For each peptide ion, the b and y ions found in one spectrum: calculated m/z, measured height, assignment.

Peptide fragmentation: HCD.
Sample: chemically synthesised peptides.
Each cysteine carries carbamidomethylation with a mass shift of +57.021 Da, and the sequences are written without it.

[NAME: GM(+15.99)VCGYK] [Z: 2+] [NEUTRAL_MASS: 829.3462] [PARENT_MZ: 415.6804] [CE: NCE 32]
mz, I(rel), Ion
147.113, 0.60, y1
205.064, 0.42, b2
310.176, 0.08, y2
367.198, 0.38, y3
527.228, 0.53, y4
626.297, 1.00, y5

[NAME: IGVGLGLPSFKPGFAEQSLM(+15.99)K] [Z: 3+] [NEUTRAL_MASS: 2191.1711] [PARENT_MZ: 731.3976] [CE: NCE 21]
mz, I(rel), Ion
147.113, 0.01, y1
171.113, 0.05, b2
270.181, 0.05, b3
294.148, 0.01, y2
327.203, 0.12, b4
440.287, 0.20, b5
497.308, 0.09, b6
562.276, 0.05, y10++
610.392, 0.21, b7
622.323, 0.01, y5
626.324, 0.03, y11++
699.858, 0.01, y12++
743.374, 0.02, y13++
751.365, 0.01, y6
791.900, 1.00, y14++
822.403, 0.01, y7
848.442, 0.11, y15++
876.953, 0.54, y16++
933.495, 0.08, y17++
941.545, 0.01, b10
962.006, 0.23, y18++
969.471, 0.01, y8
1011.540, 0.03, y19++
1040.051, 0.05, y20++
1123.545, 0.03, y10

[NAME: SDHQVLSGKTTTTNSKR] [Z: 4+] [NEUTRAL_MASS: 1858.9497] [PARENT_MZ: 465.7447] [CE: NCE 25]
mz, I(rel), Ion
175.119, 0.25, y1
195.627, 0.04, y3++
203.066, 0.09, b2
252.648, 0.09, y4++
284.130, 0.07, b5++
303.172, 0.09, y5++
303.214, 0.08, y2
340.125, 0.12, b3
340.672, 0.09, b6++
353.696, 0.11, y6++
365.204, 0.06, y10+++
384.188, 0.08, b7++
390.246, 0.22, y3
394.214, 0.23, y11+++
404.220, 0.11, y7++
431.909, 0.06, y12+++
454.743, 0.51, y8++
464.932, 0.10, y13+++
468.184, 0.25, b4
476.746, 0.11, b9++
504.289, 0.37, y4
507.618, 0.16, y14+++
518.791, 0.08, y9++
547.302, 0.51, y10++
553.304, 0.40, y15+++
567.252, 0.75, b5
577.794, 0.09, b11++
590.818, 1.00, y11++
591.646, 0.07, y16+++
605.337, 0.19, y5
647.360, 0.14, y12++
680.336, 0.19, b6
807.432, 0.09, y7
908.480, 0.12, y8

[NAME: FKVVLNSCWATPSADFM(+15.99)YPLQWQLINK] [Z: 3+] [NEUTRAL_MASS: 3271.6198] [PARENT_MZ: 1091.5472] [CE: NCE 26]
mz, I(rel), Ion
147.113, 0.05, y1
261.156, 0.43, y2
276.171, 0.07, b2
374.240, 0.20, y3
375.239, 0.08, b3
474.307, 0.08, b4
487.324, 0.21, y4
570.332, 0.32, y9++
587.392, 0.07, b5
603.310, 0.02, b10++
615.382, 0.16, y5
651.864, 0.20, y10++
653.834, 0.03, b11++
701.434, 0.03, b6
725.382, 0.04, y11++
745.877, 0.03, b13++
788.466, 0.03, b7
798.916, 0.04, y12++
801.462, 0.29, y6
838.909, 0.06, b15++
929.520, 0.15, y7
948.497, 0.07, b8
983.990, 0.41, y16++
985.961, 0.07, b17++
1034.514, 0.10, y17++
1042.604, 0.08, y8
1067.492, 0.06, b18++
1134.576, 0.08, b9
1139.657, 1.00, y9
1205.614, 0.22, b10
1302.720, 0.34, y10
1306.661, 0.48, b11
1329.630, 0.02, b22++
1393.659, 0.02, b23++
1449.756, 0.13, y11
1490.746, 0.02, b13
1561.783, 0.05, b14
1596.824, 0.04, y12
1676.810, 0.05, b15
1711.851, 0.05, y13
1823.879, 0.02, b16
1966.973, 0.03, y16
1970.914, 0.02, b17

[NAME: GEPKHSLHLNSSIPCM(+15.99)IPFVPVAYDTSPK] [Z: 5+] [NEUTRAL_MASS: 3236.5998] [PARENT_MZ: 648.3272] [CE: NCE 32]
mz, I(rel), Ion
147.113, 0.10, y1
187.071, 0.06, b2
244.166, 0.49, y2
284.124, 0.02, b3
331.198, 0.13, y3
355.671, 0.05, y6++
371.865, 0.01, b10+++
391.190, 0.01, y7++
400.876, 0.01, b11+++
412.219, 0.01, b4
432.245, 0.31, y4
443.730, 0.03, b8++
489.251, 0.69, y9++
499.932, 0.04, b14+++
500.272, 0.10, b9++
538.785, 0.04, y10++
547.272, 0.33, y5
549.278, 0.04, b5
553.275, 0.05, b15+++
557.294, 0.12, b10++
600.810, 0.12, b11++
602.287, 0.08, b16+++
612.319, 0.04, y11++
636.310, 0.17, b6
639.982, 0.03, b17+++
644.326, 0.48, b12++
660.845, 0.06, y12++
672.333, 0.04, b18+++
700.868, 1.00, b13++
710.336, 0.41, y6
717.387, 0.04, y13++
721.356, 0.02, b19+++
749.394, 0.08, b7
754.378, 0.02, b20+++
781.373, 0.77, y7
829.409, 0.15, b15++
830.412, 0.10, y22+++
880.441, 0.21, y8
886.453, 0.04, b8
902.927, 0.28, b16++
959.469, 0.29, b17++
977.494, 0.66, y9
999.537, 0.03, b9
1076.562, 0.04, y10
1081.530, 0.03, b19++
1320.683, 0.08, y12
1400.728, 0.11, b13